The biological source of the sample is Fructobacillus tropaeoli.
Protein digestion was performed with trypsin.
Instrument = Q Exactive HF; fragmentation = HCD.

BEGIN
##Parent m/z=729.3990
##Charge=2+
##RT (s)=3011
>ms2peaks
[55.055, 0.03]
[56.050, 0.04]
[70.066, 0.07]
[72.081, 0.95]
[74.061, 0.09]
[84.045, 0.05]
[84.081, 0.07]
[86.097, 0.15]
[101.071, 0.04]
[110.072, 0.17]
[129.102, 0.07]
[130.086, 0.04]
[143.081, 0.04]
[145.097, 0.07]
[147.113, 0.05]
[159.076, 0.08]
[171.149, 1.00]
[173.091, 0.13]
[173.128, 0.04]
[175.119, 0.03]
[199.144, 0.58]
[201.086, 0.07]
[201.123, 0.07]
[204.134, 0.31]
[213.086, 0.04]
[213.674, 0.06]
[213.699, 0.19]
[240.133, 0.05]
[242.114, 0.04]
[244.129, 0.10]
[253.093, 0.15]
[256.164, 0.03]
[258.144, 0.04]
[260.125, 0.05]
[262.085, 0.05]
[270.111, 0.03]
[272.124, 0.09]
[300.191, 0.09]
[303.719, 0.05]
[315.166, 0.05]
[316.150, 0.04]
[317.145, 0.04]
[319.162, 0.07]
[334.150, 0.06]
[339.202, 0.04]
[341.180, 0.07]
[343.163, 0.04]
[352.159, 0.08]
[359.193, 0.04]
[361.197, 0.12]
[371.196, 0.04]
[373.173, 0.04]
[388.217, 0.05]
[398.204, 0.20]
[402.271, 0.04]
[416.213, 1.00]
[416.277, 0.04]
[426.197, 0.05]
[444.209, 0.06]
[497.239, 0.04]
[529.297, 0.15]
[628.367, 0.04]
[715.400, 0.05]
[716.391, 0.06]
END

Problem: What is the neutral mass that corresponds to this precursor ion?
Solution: M = (m/z − 1.00728) × 2 = 1456.783 Da.

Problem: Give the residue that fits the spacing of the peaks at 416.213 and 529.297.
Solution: The separation is 113.084, consistent with leucine or isoleucine (L/I) at residue mass 113.084.

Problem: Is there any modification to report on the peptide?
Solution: None to report.

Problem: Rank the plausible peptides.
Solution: VVTGTGVESVLPDGK
Est. probability: 0.99

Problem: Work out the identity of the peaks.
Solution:
416.213 → y4
171.149 → a2
72.081 → Imm-V
199.144 → b2
204.134 → y2
398.204 → y4-H2O
529.297 → y5
86.097 → Imm-L/I
74.061 → Imm-T
300.191 → b3
159.076 → int. TG
201.123 → int. VT
129.102 → y1-H2O
70.066 → Imm-P
319.162 → y3
84.081 → Imm-K-NH3
84.045 → Imm-E-H2O
315.166 → int. GTGV
240.133 → int. VTG-H2O
147.113 → y1
715.400 → y7
260.125 → int. TGT
628.367 → y6
258.144 → int. VTG
373.173 → int. GVES
173.128 → int. VT-CO
130.086 → y1-NH3
317.145 → int. TGTG
339.202 → b4-H2O
359.193 → int. VTGT
242.114 → int. TGT-H2O
213.086 → int. PD
316.150 → int. VES
270.111 → int. PDG

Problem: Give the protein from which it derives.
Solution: TPM domain-containing protein (FTRO_0040880, A0A3F3H954), residues 127 to 141 (shared; other genes: 1).